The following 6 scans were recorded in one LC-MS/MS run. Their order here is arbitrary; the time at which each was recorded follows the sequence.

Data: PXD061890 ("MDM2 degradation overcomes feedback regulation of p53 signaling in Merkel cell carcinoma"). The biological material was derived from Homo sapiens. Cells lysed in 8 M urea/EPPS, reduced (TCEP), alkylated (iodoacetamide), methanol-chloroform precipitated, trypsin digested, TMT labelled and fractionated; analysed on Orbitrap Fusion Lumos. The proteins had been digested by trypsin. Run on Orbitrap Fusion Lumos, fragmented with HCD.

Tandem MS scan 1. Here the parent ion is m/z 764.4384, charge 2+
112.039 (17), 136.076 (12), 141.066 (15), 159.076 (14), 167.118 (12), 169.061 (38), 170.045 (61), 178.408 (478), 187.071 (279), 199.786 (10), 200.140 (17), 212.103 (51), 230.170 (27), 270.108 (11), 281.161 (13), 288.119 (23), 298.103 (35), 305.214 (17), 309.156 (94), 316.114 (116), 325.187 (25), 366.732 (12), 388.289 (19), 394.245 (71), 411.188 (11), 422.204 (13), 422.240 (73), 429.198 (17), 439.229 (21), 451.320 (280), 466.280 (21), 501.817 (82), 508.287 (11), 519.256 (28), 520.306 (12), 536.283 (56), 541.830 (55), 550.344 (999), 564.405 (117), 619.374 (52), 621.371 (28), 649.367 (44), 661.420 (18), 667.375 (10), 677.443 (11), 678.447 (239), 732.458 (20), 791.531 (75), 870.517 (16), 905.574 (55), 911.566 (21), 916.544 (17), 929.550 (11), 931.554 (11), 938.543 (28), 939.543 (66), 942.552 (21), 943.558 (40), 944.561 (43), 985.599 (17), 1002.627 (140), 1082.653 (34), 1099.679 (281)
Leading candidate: (+42.01)-SGELPPNINIK(+304.21), 99%
Peaks accounted for: 451.320: y1 | 564.405: y2 | 678.447: y3 | 791.531: y4 | 905.574: y5 | 1002.627: y6 | 501.817: y6 2+ | 1099.679: y7 | 550.344: y7 2+ | 187.071: b2 | 316.114: b3 | 429.198: b4 | 661.420: y3-NH3 | 985.599: y6-NH3 | 1082.653: y7-NH3 | 541.830: y7-NH3 2+ | 169.061: b2-H2O | 298.103: b3-H2O | 411.188: b4-H2O | 159.076: a2 | 288.119: a3 | 212.103: int PN | 309.156: int PPN | 325.187: int PNI | 422.240: int LPPN | 439.229: int PNIN | 536.283: int PPNIN | 649.367: int PPNINI | 305.214: intact tag
RT: 52.3 min

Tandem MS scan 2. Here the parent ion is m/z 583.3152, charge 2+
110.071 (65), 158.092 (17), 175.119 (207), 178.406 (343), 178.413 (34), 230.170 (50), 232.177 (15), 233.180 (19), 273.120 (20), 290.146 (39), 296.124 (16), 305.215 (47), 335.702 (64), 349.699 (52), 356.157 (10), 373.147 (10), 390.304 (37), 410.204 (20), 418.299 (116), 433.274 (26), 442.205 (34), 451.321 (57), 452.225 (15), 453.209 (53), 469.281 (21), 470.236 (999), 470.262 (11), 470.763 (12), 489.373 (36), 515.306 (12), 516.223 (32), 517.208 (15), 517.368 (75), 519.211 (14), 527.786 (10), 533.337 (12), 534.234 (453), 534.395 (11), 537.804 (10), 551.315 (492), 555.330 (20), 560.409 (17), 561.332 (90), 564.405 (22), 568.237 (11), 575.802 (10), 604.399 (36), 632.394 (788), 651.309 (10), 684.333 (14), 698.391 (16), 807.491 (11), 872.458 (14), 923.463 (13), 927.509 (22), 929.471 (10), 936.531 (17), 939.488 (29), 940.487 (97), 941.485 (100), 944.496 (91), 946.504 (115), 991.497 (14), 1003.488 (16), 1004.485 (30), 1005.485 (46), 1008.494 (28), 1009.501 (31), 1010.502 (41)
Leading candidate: (+304.21)-LVDPM(+15.99)DR, 98%
Peaks accounted for: 175.119: y1 | 290.146: y2 | 534.234: y4 | 418.299: b1 | 517.368: b2 | 632.394: b3 | 158.092: y1-NH3 | 273.120: y2-NH3 | 470.236: y4-CH4SO | 516.223: y4-H2O | 517.208: y4-NH3 | 684.333: y6-CH4SO | 927.509: b6-CH4SO | 390.304: a1 | 489.373: a2 | 604.399: a3 | 551.315: prec-CH4SO 2+ | 305.215: intact tag
RT: 16.3 min

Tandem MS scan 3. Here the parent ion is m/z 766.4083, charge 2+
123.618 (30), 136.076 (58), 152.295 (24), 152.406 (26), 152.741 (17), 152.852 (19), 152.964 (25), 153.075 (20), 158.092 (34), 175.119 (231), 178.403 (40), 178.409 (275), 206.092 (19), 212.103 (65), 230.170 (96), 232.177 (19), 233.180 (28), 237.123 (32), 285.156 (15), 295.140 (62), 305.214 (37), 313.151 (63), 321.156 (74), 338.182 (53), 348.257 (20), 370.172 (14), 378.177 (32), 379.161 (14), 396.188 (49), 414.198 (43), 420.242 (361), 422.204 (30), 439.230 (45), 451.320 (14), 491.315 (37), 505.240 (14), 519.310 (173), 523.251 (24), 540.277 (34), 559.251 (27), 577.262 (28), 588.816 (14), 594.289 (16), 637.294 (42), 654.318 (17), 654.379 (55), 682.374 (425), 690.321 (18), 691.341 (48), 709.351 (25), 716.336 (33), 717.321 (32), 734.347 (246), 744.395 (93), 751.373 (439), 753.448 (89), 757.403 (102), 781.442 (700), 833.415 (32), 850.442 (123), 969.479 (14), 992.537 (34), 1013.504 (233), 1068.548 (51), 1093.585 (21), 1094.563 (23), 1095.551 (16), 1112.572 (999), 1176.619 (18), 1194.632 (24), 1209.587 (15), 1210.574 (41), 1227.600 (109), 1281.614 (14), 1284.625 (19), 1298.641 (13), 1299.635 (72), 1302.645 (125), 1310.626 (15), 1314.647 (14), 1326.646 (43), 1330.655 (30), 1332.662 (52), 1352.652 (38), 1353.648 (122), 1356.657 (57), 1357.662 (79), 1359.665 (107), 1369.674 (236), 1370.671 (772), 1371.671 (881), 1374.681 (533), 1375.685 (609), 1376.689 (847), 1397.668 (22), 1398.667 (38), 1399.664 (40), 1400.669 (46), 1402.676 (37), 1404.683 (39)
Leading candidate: (+304.21)-DVYVPNTTYR, 99%
Peaks accounted for: 175.119: y1 | 338.182: y2 | 439.230: y3 | 540.277: y4 | 654.318: y5 | 751.373: y6 | 850.442: y7 | 1013.504: y8 | 1112.572: y9 | 420.242: b1 | 519.310: b2 | 682.374: b3 | 781.442: b4 | 992.537: b6 | 1093.585: b7 | 1194.632: b8 | 158.092: y1-NH3 | 321.156: y2-NH3 | 422.204: y3-NH3 | 523.251: y4-NH3 | 637.294: y5-NH3 | 734.347: y6-NH3 | 833.415: y7-NH3 | 1094.563: y9-H2O | 1095.551: y9-NH3 | 1176.619: b8-H2O | 491.315: a2 | 654.379: a3 | 753.448: a4 | 757.403: prec-H2O 2+ | 212.103: int PN | 295.140: int PNT-H2O | 313.151: int PNT | 414.198: int PNTT | 577.262: int PNTTY | 136.076: imm Y | 305.214: intact tag
RT: 24.0 min

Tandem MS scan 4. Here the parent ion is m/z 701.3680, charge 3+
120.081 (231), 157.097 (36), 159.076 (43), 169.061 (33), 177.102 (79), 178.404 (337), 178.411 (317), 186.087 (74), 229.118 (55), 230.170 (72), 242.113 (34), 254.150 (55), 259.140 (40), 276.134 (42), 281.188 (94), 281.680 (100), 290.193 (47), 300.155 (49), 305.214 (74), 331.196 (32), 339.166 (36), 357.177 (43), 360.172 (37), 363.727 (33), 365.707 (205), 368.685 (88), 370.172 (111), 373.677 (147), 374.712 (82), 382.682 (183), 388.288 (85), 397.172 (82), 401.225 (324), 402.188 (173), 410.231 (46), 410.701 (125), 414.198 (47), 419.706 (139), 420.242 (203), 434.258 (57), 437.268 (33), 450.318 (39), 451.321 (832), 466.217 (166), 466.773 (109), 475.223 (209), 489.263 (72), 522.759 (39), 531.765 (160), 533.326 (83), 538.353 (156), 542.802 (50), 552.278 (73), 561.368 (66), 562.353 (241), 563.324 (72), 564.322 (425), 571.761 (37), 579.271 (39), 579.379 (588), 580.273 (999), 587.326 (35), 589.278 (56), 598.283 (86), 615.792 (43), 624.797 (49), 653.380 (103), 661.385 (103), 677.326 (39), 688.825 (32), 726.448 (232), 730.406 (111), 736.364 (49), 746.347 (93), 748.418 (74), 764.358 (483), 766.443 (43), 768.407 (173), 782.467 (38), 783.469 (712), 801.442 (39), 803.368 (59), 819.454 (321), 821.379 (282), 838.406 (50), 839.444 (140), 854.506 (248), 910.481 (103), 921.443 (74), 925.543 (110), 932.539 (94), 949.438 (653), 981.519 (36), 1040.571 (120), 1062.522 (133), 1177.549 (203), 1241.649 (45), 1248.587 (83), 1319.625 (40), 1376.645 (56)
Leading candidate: (+304.21)-DC(+57.02)PSGQLDAAGFQK(+304.21), 99%
Peaks accounted for: 451.321: y1 | 579.379: y2 | 290.193: y2 2+ | 726.448: y3 | 363.727: y3 2+ | 783.469: y4 | 854.506: y5 | 925.543: y6 | 1040.571: y7 | 420.242: b1 | 580.273: b2 | 677.326: b3 | 764.358: b4 | 821.379: b5 | 949.438: b6 | 1062.522: b7 | 1177.549: b8 | 1248.587: b9 | 1319.625: b10 | 1376.645: b11 | 561.368: y2-H2O | 562.353: y2-NH3 | 281.680: y2-NH3 2+ | 766.443: y4-NH3 | 746.347: b4-H2O | 803.368: b5-H2O | 552.278: a2 | 736.364: a4 | 921.443: a6 | 186.087: int GQ | 229.118: int LD | 242.113: int PSG | 276.134: int FQ | 300.155: int LDA | 357.177: int QLD | 370.172: int PSGQ | 414.198: int GQLD | 598.283: int PSGQLD | 120.081: imm F | 305.214: intact tag
RT: 33.7 min

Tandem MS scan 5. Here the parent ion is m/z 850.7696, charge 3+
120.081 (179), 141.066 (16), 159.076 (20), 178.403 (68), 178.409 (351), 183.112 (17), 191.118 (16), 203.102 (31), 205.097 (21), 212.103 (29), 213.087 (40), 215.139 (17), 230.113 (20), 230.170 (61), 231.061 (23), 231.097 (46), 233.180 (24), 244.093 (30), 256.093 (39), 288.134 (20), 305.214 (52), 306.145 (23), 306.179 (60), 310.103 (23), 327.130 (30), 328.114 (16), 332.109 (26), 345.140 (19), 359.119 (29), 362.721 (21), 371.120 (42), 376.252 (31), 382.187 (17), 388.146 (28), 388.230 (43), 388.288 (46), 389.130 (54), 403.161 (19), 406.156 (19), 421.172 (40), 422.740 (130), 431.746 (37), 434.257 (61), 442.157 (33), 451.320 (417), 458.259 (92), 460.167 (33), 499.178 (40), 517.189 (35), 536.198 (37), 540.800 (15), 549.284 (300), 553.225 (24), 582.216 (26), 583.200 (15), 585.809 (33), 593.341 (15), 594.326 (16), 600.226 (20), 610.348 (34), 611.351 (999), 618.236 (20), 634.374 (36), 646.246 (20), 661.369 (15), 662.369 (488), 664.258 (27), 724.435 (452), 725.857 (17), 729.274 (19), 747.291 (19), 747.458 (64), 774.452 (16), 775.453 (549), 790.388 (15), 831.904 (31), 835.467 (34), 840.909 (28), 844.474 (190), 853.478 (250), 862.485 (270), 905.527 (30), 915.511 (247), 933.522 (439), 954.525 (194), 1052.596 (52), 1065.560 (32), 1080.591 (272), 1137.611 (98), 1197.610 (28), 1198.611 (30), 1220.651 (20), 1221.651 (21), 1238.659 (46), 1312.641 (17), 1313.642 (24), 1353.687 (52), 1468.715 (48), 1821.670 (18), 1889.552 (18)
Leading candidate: (+304.21)-EDLISAFGTDDQTEIC(+57.02)K(+304.21), 99%
Peaks accounted for: 451.320: y1 | 611.351: y2 | 306.179: y2 2+ | 724.435: y3 | 362.721: y3 2+ | 853.478: y4 | 954.525: y5 | 1197.610: y7 | 1312.641: y8 | 434.257: b1 | 549.284: b2 | 662.369: b3 | 775.453: b4 | 862.485: b5 | 933.522: b6 | 1080.591: b7 | 1137.611: b8 | 1238.659: b9 | 1353.687: b10 | 1468.715: b11 | 593.341: y2-H2O | 594.326: y2-NH3 | 835.467: y4-H2O | 1065.560: y6-NH3 | 844.474: b5-H2O | 915.511: b6-H2O | 1220.651: b9-H2O | 634.374: a3 | 747.458: a4 | 905.527: a6 | 1052.596: a7 | 141.066: int SA-H2O | 159.076: int SA | 203.102: int TE-CO | 205.097: int FG | 212.103: int QT-H2O | 213.087: int TE-H2O | 230.113: int QT | 231.061: int DD | 231.097: int TE | 244.093: int DQ | 288.134: int SAF-H2O | 306.145: int SAF | 327.130: int DQT-H2O | 332.109: int TDD | 345.140: int DQT | 359.119: int DDQ | 389.130: int GTDD | 403.161: int EIC(+57.02) | 421.172: int FGTD | 460.167: int TDDQ | 120.081: imm F | 305.214: intact tag | 1198.611: y7 13C | 1221.651: b9-H2O 13C | 1313.642: y8 13C
RT: 66.5 min

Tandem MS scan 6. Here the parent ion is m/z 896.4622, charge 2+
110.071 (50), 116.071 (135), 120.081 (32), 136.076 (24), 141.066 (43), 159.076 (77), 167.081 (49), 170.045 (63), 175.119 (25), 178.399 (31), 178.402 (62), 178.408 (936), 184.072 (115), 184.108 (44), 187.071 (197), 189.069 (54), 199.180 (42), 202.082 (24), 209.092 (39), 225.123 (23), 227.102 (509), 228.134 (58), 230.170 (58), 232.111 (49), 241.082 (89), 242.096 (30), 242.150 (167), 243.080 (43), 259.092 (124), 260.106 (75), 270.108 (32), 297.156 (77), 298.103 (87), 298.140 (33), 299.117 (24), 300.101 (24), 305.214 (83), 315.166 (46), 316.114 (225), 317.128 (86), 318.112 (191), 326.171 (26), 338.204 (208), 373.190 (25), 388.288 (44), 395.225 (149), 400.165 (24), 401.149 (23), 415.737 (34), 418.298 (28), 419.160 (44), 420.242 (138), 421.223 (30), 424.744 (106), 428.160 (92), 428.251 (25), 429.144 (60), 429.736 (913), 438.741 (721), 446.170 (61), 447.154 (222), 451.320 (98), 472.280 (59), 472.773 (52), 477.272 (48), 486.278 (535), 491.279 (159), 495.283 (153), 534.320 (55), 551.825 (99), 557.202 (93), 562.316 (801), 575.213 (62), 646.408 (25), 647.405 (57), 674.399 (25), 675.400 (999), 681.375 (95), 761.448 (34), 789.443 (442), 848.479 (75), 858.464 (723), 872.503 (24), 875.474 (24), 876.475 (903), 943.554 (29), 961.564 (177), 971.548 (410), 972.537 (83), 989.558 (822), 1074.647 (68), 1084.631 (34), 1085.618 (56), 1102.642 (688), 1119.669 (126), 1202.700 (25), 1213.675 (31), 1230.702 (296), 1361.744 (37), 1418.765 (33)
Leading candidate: (+304.21)-DAAINSLLQMGEEP, 99%
Peaks accounted for: 116.071: y1 | 420.242: b1 | 491.279: b2 | 562.316: b3 | 675.400: b4 | 789.443: b5 | 876.475: b6 | 989.558: b7 | 1102.642: b8 | 1230.702: b9 | 1361.744: b10 | 1418.765: b11 | 227.102: y2-H2O | 858.464: b6-H2O | 971.548: b7-H2O | 972.537: b7-NH3 | 1084.631: b8-H2O | 1085.618: b8-NH3 | 1213.675: b9-NH3 | 534.320: a3 | 647.405: a4 | 761.448: a5 | 848.479: a6 | 961.564: a7 | 1074.647: a8 | 1202.700: a9 | 159.076: int GE-CO | 184.072: int NS-H2O | 187.071: int GE | 189.069: int MG | 202.082: int NS | 228.134: int IN | 232.111: int QM-CO | 241.082: int EE-H2O | 242.150: int LQ | 259.092: int EE | 260.106: int QM | 297.156: int INS-H2O | 298.103: int GEE-H2O | 300.101: int MGE-H2O | 315.166: int INS | 316.114: int GEE | 317.128: int QMG | 318.112: int MGE | 373.190: int LQM | 428.251: int INSL | 446.170: int QMGE | 447.154: int MGEE | 486.278: int LLQM | 305.214: intact tag
RT: 80.1 min